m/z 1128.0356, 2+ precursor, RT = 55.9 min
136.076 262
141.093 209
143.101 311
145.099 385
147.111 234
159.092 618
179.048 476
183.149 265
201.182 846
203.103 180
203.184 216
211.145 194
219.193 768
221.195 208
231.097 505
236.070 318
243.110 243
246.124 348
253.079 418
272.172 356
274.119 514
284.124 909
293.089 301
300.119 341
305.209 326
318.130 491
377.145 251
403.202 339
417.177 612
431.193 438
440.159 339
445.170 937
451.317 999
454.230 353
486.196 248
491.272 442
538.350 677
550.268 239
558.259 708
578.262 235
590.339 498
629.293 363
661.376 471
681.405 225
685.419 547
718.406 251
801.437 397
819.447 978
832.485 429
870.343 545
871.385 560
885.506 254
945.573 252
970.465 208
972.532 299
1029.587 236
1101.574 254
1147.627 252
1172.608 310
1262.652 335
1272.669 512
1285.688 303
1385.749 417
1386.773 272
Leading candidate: TESWFNDIDSDLFFSK(+304.21) [99%]
Formula: C97[13C]7H147N22[15N]O33
Monoisotopic mass: 2254.0737 Da
Precursor mass error: -7.6 ppm
Explained intensity: 25%
Bond coverage: 9 of 15
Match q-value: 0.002
Organism: Penaeus vannamei
Marked peaks:
| m/z | ion |
|---|---|
| 159.09 | imm. W |
| 203.10 | a_2 |
| 231.10 | b_2 |
| 300.12 | b_3-H2O |
| 305.21 | intact tag |
| 318.13 | b_3 |
| 377.15 | internal-FND |
| 451.32 | y_1 |
| 486.20 | b_4-H2O |
| 538.35 | y_2 |
| 685.42 | y_3 |
| 832.49 | y_4 |
| 945.57 | y_5 |
| 1147.63 | y_7 |
| 1262.65 | y_8 |

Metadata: Sample species: Penaeus vannamei. Sample details: material: hepatopancreas; treatment: white spot syndrome virus infection; time: 12 h post infection. Digestion was done with trypsin. Data were collected on Q Exactive HF.